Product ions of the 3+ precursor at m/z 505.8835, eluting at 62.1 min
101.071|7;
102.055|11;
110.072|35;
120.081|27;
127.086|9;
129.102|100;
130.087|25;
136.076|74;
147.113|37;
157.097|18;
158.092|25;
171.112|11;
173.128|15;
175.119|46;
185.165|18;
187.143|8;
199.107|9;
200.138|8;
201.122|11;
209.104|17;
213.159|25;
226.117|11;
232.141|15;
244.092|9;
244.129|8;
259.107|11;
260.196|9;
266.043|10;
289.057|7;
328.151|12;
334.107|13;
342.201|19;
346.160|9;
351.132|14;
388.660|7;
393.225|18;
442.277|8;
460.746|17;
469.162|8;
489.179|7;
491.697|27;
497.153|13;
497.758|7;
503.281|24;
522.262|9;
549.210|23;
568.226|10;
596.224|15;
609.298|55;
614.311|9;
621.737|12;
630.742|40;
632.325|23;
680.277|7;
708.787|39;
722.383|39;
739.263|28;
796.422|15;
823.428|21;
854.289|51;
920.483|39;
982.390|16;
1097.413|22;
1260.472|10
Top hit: VGVYDKDC(cam)D(-h2o)C(cam)FR
ID confidence: 0.85
Other candidates: nothing close
Mass error: +0.3 ppm; Explained intensity: 44%; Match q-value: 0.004; Protein: Meprin A subunit alpha (Mep1a, P28825); Residues: 551-562; Organism: Mus musculus; Observed mass: 1514.629 Da
Fragment ions:
101.071|7 = unassigned;
102.055|11 = unassigned;
110.072|35 = unassigned;
120.081|27 = immonium F;
127.086|9 = unassigned;
129.102|100 = a2;
130.087|25 = unassigned;
136.076|74 = immonium Y;
147.113|37 = unassigned;
157.097|18 = b2;
158.092|25 = y1-NH3;
171.112|11 = unassigned;
173.128|15 = unassigned;
175.119|46 = y1;
185.165|18 = unassigned;
187.143|8 = unassigned;
199.107|9 = unassigned;
200.138|8 = unassigned;
201.122|11 = unassigned;
209.104|17 = unassigned;
213.159|25 = unassigned;
226.117|11 = unassigned;
232.141|15 = unassigned;
244.092|9 = unassigned;
244.129|8 = int(DK);
259.107|11 = unassigned;
260.196|9 = unassigned;
266.043|10 = unassigned;
289.057|7 = unassigned;
328.151|12 = unassigned;
334.107|13 = unassigned;
342.201|19 = unassigned;
346.160|9 = unassigned;
351.132|14 = unassigned;
388.660|7 = unassigned;
393.225|18 = unassigned;
442.277|8 = unassigned;
460.746|17 = unassigned;
469.162|8 = unassigned;
489.179|7 = unassigned;
491.697|27 = y7 2+;
497.153|13 = unassigned;
497.758|7 = unassigned;
503.281|24 = unassigned;
522.262|9 = unassigned;
549.210|23 = y8 2+;
568.226|10 = unassigned;
596.224|15 = unassigned;
609.298|55 = unassigned;
614.311|9 = unassigned;
621.737|12 = y9-H2O 2+;
630.742|40 = y9 2+;
632.325|23 = unassigned;
680.277|7 = y10 2+;
708.787|39 = y11 2+;
722.383|39 = unassigned;
739.263|28 = y5;
796.422|15 = unassigned;
823.428|21 = unassigned;
854.289|51 = y6;
920.483|39 = unassigned;
982.390|16 = y7;
1097.413|22 = y8;
1260.472|10 = y9

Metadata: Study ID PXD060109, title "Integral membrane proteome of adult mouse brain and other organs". Sample origin: Mus musculus. The protease here was trypsin.